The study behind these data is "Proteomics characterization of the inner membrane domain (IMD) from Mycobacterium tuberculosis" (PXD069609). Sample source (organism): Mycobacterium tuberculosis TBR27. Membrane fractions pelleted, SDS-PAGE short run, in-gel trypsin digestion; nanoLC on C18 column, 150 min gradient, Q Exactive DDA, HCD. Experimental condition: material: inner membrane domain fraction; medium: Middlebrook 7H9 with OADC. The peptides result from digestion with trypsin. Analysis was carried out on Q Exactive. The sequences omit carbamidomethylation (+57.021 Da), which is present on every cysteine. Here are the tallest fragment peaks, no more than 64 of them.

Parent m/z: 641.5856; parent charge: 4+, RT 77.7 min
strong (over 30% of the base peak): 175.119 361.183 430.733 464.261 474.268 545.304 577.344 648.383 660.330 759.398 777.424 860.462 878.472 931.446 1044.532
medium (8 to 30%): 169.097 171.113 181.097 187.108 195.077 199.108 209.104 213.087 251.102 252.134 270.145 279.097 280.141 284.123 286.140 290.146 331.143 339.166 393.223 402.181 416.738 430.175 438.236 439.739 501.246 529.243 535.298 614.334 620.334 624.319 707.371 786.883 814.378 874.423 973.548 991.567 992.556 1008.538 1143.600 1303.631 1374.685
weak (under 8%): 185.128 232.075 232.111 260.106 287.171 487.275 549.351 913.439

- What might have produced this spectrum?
  AHAIALAETLPTACVLGDVDALADR [secure, 99%]

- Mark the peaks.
  - LG internal, 171.113
- y1, 175.119
- y3++, 181.097
- AI internal, 185.128
- PT internal, 199.108
- b2, 209.104
- AC internal, 232.075
- CV-CO internal, 232.111
- PTA-H2O internal, 252.134
- CV internal, 260.106
- PTA internal, 270.145
- b3, 280.141
- LGD internal, 286.140
- y2, 290.146
- ACV internal, 331.143
- y3, 361.183
- b4, 393.223
- PTAC internal, 430.175
- b9-H2O++, 430.733
- b9++, 439.739
- b5, 464.261
- y4, 474.268
- b10-H2O++, 487.275
- PTACV internal, 529.243
- y5, 545.304
- a6, 549.351
- b6, 577.344
- b7, 648.383
- y6, 660.330
- y7, 759.398
- b8, 777.424
- y15++, 786.883
- b9-H2O, 860.462
- y8, 874.423
- b9, 878.472
- y9-H2O, 913.439
- y9, 931.446
- b10-H2O, 973.548
- y10, 1044.532
- y11, 1143.600
- y12, 1303.631

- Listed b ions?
  b2, b3, b4, b5, b6, b7, b8 and b9.